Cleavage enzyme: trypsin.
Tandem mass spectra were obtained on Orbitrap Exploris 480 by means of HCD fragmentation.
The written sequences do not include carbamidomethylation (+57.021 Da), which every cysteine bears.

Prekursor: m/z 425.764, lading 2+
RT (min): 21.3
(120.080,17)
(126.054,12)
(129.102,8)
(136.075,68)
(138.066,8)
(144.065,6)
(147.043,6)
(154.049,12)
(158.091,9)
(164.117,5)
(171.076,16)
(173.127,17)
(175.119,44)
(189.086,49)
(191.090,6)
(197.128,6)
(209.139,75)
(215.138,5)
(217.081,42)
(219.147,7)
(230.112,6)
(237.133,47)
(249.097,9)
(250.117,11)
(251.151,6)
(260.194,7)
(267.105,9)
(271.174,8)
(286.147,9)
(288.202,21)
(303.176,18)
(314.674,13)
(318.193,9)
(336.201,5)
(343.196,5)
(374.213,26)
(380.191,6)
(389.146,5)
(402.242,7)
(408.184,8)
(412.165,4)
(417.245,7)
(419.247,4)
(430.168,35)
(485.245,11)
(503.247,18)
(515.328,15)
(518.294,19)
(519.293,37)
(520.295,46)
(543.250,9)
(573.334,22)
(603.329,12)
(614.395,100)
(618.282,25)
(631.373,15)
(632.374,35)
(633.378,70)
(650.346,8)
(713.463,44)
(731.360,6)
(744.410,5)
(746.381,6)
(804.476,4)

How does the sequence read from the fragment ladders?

For precursor m/z 425.764 and charge 2+: neutral mass 849.513 Da.

y ions, from the C-terminus, starting at water plus a proton (19.018):
y1 175.119: +156.101 = R
y2 288.202: +113.083 = L/I
y 402.242: +114.040 = a gap consistent with N, or G + G
y 515.328: +113.086 = L/I
y 614.395: +99.067 = V
y 713.463: +99.068 = V
Between the last y ion and the whole peptide (MH+): 137.06 = H

b ions, from the N-terminus, starting at a proton (1.007):
b2 237.133: +236.126 = tentatively H + V, order unknown
b3 336.201: +99.068 = V

Partial sequence: HVVL(114.040 Da)LR. Mass does not tell L from I, so L stands for either.

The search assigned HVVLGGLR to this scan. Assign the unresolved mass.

GG accounts for the 114.040 gap (calc. 114.043).
The peptide's calculated mass is 849.518 Da.

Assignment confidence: very strong, 99%
Peak identities:
* 175.119 = y1
* 288.202 = y2
* 402.242 = y4
* 515.328 = y5
* 614.395 = y6
* 713.463 = y7
* 237.133 = b2
* 336.201 = b3
* 158.091 = y1-NH3
* 271.174 = y2-NH3
* 318.193 = b3-H2O
* 209.139 = a2